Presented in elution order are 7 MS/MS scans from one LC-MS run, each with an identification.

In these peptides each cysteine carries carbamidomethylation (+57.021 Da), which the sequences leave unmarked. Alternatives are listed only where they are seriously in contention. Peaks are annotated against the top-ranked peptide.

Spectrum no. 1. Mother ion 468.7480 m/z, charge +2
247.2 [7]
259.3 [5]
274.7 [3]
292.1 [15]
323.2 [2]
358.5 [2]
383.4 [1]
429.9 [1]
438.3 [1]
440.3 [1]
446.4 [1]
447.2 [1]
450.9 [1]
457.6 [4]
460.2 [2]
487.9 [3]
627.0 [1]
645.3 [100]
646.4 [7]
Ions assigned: 274.7 is y5^2, 292.1 is b2, 645.3 is y6, 646.4 is y6 isotope
Assignment: YKPTTNGR
Estimated probability: 0.90
Theoretical neutral mass: 935.4825 Da; Backbone bonds with an ion: 2 of 7; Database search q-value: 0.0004; Organism: Trichococcus patagoniensis

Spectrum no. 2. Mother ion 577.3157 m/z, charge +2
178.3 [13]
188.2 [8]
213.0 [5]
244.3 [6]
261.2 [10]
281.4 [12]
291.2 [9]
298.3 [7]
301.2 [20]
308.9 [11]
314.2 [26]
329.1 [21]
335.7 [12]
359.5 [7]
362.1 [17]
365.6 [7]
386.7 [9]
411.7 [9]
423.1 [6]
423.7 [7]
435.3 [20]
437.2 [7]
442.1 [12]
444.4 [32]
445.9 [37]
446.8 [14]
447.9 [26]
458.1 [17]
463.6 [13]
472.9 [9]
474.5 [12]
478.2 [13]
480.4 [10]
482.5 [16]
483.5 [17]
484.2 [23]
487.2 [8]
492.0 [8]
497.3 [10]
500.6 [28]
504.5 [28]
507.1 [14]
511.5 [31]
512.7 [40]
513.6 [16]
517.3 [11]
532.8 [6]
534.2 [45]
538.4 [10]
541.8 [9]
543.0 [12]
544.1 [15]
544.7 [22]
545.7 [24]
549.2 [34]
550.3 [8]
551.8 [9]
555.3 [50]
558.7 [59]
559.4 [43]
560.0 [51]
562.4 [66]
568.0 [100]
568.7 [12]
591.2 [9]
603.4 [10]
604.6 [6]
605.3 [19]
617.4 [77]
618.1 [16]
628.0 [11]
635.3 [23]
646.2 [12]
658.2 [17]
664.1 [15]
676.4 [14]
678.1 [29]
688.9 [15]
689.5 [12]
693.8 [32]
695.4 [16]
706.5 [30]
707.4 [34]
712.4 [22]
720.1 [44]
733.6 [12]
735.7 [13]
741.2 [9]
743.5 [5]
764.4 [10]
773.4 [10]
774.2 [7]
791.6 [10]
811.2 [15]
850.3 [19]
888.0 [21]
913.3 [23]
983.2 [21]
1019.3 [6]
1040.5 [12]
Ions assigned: 244.3 is y2, 301.2 is y3, 442.1 is b5, 549.2 is y5, 550.3 is y5 isotope, 568.0 is prec-18^2, 605.3 is b6, 712.4 is y6, 1040.5 is y10
Assignment: LGATVYFTGPK
Estimated probability: 0.95
Theoretical neutral mass: 1152.6179 Da; Backbone bonds with an ion: 5 of 10; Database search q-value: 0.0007; Organism: Trichococcus patagoniensis

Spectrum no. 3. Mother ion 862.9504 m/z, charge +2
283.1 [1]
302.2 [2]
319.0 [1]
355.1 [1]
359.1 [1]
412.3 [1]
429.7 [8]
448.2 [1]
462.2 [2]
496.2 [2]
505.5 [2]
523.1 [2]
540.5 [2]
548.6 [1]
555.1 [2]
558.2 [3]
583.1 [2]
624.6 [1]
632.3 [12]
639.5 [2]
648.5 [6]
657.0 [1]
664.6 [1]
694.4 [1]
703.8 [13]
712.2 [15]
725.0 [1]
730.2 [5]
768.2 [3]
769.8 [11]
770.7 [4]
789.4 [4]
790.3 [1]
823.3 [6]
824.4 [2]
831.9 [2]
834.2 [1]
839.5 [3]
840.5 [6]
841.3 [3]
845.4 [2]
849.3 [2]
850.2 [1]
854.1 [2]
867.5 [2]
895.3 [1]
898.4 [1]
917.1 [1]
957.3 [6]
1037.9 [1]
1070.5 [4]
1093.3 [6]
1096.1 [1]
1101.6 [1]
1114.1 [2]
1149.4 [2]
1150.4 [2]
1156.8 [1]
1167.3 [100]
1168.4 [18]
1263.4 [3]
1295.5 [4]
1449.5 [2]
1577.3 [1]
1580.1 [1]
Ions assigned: 429.7 is y7^2 or b4, 462.2 is y3, 632.3 is y5, 648.5 is y11^2, 703.8 is y12-18^2 or y12-17^2, 712.2 is y12^2, 768.2 is b7, 769.8 is y13^2, 849.3 is b8-18, 957.3 is y8, 1070.5 is y9, 1093.3 is b10, 1167.3 is y10, 1168.4 is y10 isotope, 1263.4 is b12, 1295.5 is y11, 1449.5 is b13
Assignment: ADDQKPIVPEGLWEK
Estimated probability: 0.99
Theoretical neutral mass: 1723.8781 Da; Backbone bonds with an ion: 9 of 14; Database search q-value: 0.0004; Organism: Trichococcus patagoniensis

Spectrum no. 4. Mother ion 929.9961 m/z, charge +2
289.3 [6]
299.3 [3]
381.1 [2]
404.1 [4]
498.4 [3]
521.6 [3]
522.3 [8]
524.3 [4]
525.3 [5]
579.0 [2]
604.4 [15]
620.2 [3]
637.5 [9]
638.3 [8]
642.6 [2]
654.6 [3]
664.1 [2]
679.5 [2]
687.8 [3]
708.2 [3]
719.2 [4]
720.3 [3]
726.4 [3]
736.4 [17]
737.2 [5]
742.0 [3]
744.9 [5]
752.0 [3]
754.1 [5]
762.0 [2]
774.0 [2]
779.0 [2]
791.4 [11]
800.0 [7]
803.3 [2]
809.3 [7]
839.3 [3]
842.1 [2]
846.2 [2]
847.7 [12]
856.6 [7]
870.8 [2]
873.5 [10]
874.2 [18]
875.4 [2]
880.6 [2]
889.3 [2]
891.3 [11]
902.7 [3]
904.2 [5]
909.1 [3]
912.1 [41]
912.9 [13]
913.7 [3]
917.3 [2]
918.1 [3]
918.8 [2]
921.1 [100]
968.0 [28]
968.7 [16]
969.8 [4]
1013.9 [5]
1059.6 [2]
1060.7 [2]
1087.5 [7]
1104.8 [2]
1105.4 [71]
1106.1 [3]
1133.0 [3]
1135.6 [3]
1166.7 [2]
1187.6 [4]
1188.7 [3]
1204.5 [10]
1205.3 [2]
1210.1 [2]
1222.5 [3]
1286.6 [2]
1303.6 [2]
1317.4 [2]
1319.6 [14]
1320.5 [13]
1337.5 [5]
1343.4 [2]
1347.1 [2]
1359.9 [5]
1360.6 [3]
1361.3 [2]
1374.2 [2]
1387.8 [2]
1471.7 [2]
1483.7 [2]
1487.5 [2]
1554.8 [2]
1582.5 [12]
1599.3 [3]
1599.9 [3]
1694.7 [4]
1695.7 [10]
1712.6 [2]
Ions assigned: 522.3 is y4, 525.3 is b5-17, 620.2 is y5-17, 637.5 is y5 or b6-18, 687.8 is y12^2, 744.9 is y13^2, 754.1 is b7, 791.4 is b14-18^2, 809.3 is y14^2, 873.5 is b8-18, 874.2 is b8-17, 891.3 is b8, 921.1 is prec-18^2, 1087.5 is y9-18, 1105.4 is y9, 1204.5 is y10, 1222.5 is b11, 1319.6 is b12-18, 1337.5 is b12, 1582.5 is b14-17, 1694.7 is b15-18, 1695.7 is b15-17
Assignment: QIENGLVHPAYDYVLK
Estimated probability: 0.99
Theoretical neutral mass: 1857.9625 Da; Backbone bonds with an ion: 8 of 15; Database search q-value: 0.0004; Organism: Trichococcus patagoniensis

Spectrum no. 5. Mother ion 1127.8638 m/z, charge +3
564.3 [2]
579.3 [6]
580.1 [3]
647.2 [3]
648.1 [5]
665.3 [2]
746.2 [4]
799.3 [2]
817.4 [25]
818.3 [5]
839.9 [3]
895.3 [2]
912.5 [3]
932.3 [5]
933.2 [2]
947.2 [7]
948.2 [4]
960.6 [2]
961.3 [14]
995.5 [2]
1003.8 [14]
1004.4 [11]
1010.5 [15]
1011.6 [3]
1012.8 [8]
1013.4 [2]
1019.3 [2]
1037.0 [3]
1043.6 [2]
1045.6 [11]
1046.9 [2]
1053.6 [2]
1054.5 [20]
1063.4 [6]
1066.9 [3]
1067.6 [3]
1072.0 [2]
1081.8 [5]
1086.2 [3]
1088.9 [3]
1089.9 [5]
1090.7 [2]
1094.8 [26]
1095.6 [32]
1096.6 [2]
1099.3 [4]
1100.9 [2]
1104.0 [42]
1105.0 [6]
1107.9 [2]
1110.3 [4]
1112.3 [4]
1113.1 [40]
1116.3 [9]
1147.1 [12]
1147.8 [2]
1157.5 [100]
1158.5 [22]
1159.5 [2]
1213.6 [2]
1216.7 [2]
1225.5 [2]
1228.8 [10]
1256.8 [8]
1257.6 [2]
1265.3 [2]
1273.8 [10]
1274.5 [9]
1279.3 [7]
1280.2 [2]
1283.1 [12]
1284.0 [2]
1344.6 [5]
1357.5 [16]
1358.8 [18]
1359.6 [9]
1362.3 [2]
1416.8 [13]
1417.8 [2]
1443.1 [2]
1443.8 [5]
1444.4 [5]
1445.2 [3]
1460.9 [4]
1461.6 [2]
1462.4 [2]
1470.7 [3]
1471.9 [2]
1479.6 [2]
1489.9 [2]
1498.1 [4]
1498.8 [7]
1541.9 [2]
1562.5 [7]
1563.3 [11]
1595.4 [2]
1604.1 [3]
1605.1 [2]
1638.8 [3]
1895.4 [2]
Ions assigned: 579.3 is y10^2, 647.2 is b5-18, 648.1 is b5-17, 799.3 is y7-18, 817.4 is y7, 818.3 is y7 isotope, 839.9 is y15^2, 932.3 is y8, 933.2 is y8 isotope, 961.3 is y17^2, 1003.8 is b16-18^2, 1010.5 is y18^2, 1012.8 is b16^2, 1054.5 is b17-18^2, 1063.4 is b17^2, 1066.9 is y19^2, 1104.0 is b18-18^2, 1113.1 is b18^2, 1147.1 is y20^2, 1157.5 is y10, 1158.5 is y10 isotope, 1228.8 is y21^2, 1274.5 is b21-17^2 or b21-18^2, 1279.3 is y22^2, 1283.1 is b21^2, 1357.5 is y12, 1358.8 is y23^2, 1416.8 is y24^2, 1444.4 is b11-17, 1445.2 is b11-17 isotope, 1461.6 is b11, 1470.7 is y13, 1498.1 is y25^2, 1541.9 is y14, 1562.5 is y26^2, 1604.1 is b27^2
Assignment: QEEYDCTYCIVNQHAITVPQDPTTLTER
Estimated probability: 0.90
Theoretical neutral mass: 3380.5289 Da; Backbone bonds with an ion: 19 of 27; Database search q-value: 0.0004; Organism: Trichococcus patagoniensis

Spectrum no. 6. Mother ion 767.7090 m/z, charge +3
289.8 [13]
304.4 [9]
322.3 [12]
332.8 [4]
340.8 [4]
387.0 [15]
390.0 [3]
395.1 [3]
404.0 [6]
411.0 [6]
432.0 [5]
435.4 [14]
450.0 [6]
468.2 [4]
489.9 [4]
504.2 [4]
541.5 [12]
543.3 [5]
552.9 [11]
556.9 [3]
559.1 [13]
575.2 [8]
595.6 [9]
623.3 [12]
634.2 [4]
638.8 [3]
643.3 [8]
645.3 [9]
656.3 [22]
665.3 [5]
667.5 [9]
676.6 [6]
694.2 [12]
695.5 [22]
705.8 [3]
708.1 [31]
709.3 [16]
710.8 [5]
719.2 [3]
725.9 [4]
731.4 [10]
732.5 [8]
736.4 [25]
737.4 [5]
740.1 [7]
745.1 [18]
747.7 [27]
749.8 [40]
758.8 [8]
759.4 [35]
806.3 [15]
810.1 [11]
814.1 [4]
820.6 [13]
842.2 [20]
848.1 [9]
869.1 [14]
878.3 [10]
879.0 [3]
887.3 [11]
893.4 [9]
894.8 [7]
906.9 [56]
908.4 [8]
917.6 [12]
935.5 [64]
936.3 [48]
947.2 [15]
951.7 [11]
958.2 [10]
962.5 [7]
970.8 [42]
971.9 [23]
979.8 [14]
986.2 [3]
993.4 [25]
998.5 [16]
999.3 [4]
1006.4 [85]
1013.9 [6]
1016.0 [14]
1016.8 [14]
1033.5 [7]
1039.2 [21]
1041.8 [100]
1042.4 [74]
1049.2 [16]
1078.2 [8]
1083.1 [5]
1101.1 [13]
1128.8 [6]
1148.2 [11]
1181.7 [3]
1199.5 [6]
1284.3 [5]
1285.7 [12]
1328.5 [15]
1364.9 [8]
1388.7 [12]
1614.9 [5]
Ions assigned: 543.3 is b12-18^2, 643.3 is b8-18, 667.5 is b14^2, 878.3 is y15^2, 906.9 is y16^2 or b18^2, 935.5 is y17^2, 970.8 is y18^2, 1006.4 is y19^2, 1041.8 is y20^2, 1078.2 is b21^2
Assignment: AFAAAGGDTLVEDDANFFDKVK
Estimated probability: 0.90
Theoretical neutral mass: 2300.0961 Da; Backbone bonds with an ion: 7 of 21; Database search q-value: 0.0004; Organism: Trichococcus patagoniensis

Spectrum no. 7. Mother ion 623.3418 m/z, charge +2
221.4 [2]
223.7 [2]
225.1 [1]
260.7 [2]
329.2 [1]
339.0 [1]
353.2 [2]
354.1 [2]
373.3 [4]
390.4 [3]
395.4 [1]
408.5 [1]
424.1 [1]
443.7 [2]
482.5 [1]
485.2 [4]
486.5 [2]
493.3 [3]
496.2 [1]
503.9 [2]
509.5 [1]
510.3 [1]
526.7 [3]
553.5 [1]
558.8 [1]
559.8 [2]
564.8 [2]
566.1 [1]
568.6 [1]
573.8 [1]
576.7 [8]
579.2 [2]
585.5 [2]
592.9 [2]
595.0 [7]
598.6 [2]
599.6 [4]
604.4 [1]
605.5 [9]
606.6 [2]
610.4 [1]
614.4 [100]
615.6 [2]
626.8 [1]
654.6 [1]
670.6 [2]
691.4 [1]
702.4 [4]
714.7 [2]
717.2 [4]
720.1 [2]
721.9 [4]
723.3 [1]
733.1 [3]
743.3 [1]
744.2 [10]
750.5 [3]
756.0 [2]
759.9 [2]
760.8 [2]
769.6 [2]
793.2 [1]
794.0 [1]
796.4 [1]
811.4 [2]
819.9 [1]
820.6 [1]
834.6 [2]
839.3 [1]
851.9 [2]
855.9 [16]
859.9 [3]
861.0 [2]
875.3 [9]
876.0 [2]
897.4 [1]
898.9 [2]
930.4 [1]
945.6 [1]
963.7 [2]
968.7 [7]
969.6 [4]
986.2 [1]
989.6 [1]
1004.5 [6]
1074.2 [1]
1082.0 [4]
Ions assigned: 353.2 is b3-18, 354.1 is b3-17, 373.3 is y3, 485.2 is b4-17, 614.4 is prec-18^2, 744.2 is y6, 875.3 is y7, 1004.5 is y8
Assignment: QLEMEELLLK
Estimated probability: 0.99
Theoretical neutral mass: 1244.6686 Da; Backbone bonds with an ion: 4 of 9; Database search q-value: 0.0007; Organism: Trichococcus patagoniensis

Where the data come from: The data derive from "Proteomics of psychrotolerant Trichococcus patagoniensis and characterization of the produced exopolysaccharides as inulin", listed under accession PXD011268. The sample originates from Trichococcus patagoniensis. Sample details: strain: DSM 18806T; material: cells; treatment: growth at 30 °C; extract: French press lysate, in-gel tryptic digest; fraction: gel slice c. Peptides were produced with trypsin as the protease. Recorded with CID fragmentation (instrument: LTQ Orbitrap). Fragment m/z values are accurate only to about 0.5.